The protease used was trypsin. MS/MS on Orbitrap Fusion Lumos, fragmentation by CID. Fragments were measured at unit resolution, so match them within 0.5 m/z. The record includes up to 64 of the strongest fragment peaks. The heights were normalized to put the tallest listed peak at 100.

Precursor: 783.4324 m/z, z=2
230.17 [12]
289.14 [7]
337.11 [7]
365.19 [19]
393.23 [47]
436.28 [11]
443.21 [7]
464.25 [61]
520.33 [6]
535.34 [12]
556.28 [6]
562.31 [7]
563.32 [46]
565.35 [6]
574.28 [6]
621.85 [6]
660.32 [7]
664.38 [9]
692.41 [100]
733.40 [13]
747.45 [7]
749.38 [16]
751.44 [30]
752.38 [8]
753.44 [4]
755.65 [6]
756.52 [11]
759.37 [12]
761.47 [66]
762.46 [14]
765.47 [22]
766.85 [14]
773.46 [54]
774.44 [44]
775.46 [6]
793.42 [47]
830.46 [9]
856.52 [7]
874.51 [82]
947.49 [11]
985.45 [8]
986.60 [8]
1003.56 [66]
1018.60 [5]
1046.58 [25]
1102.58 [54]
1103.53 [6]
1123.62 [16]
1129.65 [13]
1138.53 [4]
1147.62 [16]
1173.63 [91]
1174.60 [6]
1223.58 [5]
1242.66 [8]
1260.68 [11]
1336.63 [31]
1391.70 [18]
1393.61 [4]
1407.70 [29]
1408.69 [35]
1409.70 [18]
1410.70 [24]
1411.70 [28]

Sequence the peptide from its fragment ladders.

Precursor at m/z 783.4324 and 2+, hence neutral mass 1564.850 Da.

For the y series, read from the C-terminus and start from water plus a proton (19.018):
y ion 520.33: +501.31 = a gap that this step does not resolve
y ion 773.46: +253.13 = a gap that could be P + R
y ion 874.51: +101.05 = T
y ion 1003.56: +129.05 = E
y ion 1102.58: +99.02 = V
y ion 1173.63: +71.05 = A
The last y ion falls 392.23 short of MH+, which corresponds to Y with the terminal +229.16

Starting from a proton (1.007), the b series reads from the N-terminus:
b1 393.23: +392.22 = Y with the terminal +229.16
b2 464.25: +71.02 = A
b3 563.32: +99.07 = V
b4 692.41: +129.09 = E
b5 793.42: +101.01 = T
b7 947.49: +154.07 = a gap that could be G + P
b8 1046.58: +99.09 = V
b9 1147.62: +101.04 = T
b10 1260.68: +113.06 = L/I
b11 1391.70: +131.02 = M
Going from the last b ion to the whole peptide (MH+ minus water): 156.15 = R

So far the sequence reads [+229.1629]-YAVET[154.07 Da]VTLMR, with masses in place of the unread parts. L is written for L/I.

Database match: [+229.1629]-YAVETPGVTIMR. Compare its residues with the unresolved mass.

PG accounts for the 154.07 gap (calc. 154.074).
The peptide's calculated mass is 1564.849 Da.

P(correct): 99%
Peak annotations:
- b4, 692.41
- y11, 1173.63
- y8, 874.51
- y9, 1003.56
- b2, 464.25
- y10, 1102.58
- y7, 773.46
- b5, 793.42
- b1, 393.23
- b3, 563.32
- b8, 1046.58
- a5, 765.47
- a1, 365.19
- b11, 1391.70
- b9, 1147.62
- b9-H2O, 1129.65
- a3, 535.34
- b7, 947.49
- b10, 1260.68
- a2, 436.28
- a4, 664.38
- b10-H2O, 1242.66
- y9-NH3, 986.60
- y9-H2O, 985.45
- y8-H2O, 856.52
- y2-NH3, 289.14
- y10 13C, 1103.53
- y4, 520.33
- y11 13C, 1174.60
- a8, 1018.60